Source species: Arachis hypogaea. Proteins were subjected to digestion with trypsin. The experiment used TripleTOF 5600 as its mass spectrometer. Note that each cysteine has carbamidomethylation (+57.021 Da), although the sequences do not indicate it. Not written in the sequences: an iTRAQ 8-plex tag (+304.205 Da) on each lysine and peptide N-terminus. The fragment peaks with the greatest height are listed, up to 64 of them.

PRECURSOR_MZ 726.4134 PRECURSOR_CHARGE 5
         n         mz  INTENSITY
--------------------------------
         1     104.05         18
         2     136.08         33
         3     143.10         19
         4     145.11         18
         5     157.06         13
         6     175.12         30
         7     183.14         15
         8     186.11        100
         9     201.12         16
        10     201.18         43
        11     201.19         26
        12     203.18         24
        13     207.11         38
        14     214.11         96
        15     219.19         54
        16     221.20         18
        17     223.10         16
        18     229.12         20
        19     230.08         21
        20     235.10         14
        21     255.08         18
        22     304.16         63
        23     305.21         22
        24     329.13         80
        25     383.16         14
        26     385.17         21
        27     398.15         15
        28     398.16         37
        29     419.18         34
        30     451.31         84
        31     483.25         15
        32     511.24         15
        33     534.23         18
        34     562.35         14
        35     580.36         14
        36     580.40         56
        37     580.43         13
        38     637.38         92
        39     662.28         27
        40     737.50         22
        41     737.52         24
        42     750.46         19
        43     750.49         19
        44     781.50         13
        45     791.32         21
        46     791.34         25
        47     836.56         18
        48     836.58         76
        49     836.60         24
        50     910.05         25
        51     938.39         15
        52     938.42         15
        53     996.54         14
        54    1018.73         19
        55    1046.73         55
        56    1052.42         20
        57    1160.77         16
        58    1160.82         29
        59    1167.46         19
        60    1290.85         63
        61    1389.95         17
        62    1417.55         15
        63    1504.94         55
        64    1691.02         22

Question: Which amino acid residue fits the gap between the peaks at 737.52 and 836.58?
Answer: A gap of 99.06 fits valine (V), residue mass 99.07.

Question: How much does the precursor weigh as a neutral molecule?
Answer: The neutral mass is 3627.031 Da, from (m/z − 1.00728) × 5.

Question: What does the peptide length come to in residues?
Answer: It has 25 residues.

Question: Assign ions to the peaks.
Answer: 104.05 -> immonium M, 305.21 -> intact tag, 451.31 -> y1, 562.35 -> y2-H2O, 580.36 -> y2, 580.40 -> b5 2+, 637.38 -> y3, 737.52 -> b1, 750.46 -> y4, 836.58 -> b2, 910.05 -> b11 2+, 996.54 -> y6, 1018.73 -> a4, 1046.73 -> b4, 1290.85 -> b6, 1504.94 -> b8, 1691.02 -> b10

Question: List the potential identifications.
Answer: KVPILMVDGEQLNDSSAIIDMLGEK
Estimated confidence: near certain

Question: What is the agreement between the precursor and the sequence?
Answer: Taking 726.4079 as the calculated m/z, the error equals +7.6 ppm.

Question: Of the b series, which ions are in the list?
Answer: b1, b2, b4, b5, b6, b8, b10 and b11.

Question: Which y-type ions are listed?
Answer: y1, y2, y3, y4 and y6.

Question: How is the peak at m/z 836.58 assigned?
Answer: Peak at m/z 836.58, assigned b2: the first 2 residues (KV), charge 1+.